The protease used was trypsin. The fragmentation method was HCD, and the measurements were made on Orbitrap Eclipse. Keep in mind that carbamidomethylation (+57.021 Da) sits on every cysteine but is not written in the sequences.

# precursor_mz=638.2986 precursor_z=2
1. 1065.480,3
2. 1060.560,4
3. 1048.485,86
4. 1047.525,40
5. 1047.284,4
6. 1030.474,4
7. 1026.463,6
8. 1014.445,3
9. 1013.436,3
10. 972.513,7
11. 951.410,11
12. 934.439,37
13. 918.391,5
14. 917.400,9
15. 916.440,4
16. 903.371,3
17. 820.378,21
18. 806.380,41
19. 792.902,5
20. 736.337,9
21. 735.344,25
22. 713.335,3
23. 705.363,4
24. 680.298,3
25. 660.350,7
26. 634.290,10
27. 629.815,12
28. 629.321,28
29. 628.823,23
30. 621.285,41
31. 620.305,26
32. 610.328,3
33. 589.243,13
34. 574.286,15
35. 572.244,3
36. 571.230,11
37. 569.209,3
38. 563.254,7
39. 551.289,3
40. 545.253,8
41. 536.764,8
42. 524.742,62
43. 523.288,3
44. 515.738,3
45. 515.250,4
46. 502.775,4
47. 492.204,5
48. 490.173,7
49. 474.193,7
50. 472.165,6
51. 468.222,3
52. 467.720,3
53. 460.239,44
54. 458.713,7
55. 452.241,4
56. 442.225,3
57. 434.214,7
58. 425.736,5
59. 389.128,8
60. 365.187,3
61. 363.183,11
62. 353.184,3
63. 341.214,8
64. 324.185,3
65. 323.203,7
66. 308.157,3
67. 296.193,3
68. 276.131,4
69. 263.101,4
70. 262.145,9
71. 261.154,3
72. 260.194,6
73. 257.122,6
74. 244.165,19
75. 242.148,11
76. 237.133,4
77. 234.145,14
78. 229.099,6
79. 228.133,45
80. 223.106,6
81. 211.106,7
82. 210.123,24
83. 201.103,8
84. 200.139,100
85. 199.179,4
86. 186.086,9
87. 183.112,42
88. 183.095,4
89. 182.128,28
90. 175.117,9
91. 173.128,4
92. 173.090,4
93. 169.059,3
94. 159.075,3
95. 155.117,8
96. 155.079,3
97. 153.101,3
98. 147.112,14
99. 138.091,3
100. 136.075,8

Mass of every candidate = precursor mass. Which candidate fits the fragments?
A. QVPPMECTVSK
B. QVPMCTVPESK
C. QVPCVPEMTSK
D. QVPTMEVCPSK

Answer: B
Count of matched b and y ions: 7 for A, 11 for B, 7 for C and 7 for D.

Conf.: probable
Explained peaks: 147.11 = y(1), 200.14 = a(2), 210.12 = b(2)-H2O, 211.11 = b(2)-NH3, 228.13 = b(2), 234.15 = y(2), 308.16 = b(3)-NH3, 363.18 = y(3), 389.13 = PMC internal, 442.23 = y(4)-H2O, 460.24 = y(4), 490.17 = PMCT internal, 515.74 = y(9)-H2O²⁺, 524.74 = y(9)²⁺, 574.29 = y(10)²⁺, 589.24 = PMCTV internal, 660.35 = y(6), 820.38 = y(7), 951.41 = y(8), 1030.47 = y(9)-H2O, 1048.49 = y(9)
Further peaks fit a co-eluting peptide: QVIQATAEQMR (2+), giving 175.12 = y(1), 341.21 = b(3), 434.21 = y(3), 735.34 = y(6), 806.38 = y(7), 934.44 = y(8), 1047.53 = y(9)